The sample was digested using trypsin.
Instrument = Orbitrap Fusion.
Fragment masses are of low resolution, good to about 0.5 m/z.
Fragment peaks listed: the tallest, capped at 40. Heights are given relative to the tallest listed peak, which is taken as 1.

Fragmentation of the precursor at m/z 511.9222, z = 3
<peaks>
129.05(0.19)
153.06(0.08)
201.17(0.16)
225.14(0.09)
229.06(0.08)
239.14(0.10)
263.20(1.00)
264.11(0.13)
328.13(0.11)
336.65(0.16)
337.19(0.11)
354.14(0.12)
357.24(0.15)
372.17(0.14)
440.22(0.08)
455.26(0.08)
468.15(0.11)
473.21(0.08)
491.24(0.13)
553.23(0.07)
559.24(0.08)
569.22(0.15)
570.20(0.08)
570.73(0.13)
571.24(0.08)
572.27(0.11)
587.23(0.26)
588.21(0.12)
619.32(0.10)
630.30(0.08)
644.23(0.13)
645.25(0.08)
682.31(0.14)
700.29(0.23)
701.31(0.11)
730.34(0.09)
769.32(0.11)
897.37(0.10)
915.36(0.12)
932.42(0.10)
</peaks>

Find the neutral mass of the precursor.
The neutral mass is 1532.745 Da, from (m/z − 1.00728) × 3.

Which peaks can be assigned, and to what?
263.20 (y2), 491.24 (y4), 619.32 (y5), 372.17 (b3), 587.23 (b5), 700.29 (b6), 915.36 (b8), 570.73 (b10²⁺), 730.34 (y6-NH3), 354.14 (b3-H2O), 455.26 (b4-H2O), 569.22 (b5-H2O), 682.31 (b6-H2O), 769.32 (b7-H2O), 897.37 (b8-H2O), 559.24 (a5), 588.21 (b5 13C), 701.31 (b6 13C)

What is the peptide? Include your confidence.
  FSHTNLSQKPMPF (prob. 0.99)

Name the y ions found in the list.
y2, y4 and y5.

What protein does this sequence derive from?
Aldose 1-epimerase (Tery_3963, Q10XN6), residues 144 to 156.

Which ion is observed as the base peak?
Peak at m/z 263.20, assigned y2: the last 2 residues (PF), charge 1+.

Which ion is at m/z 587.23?
Assignment for m/z 587.23: b5, i.e. the first 5 residues (FSHTN), charge 1+.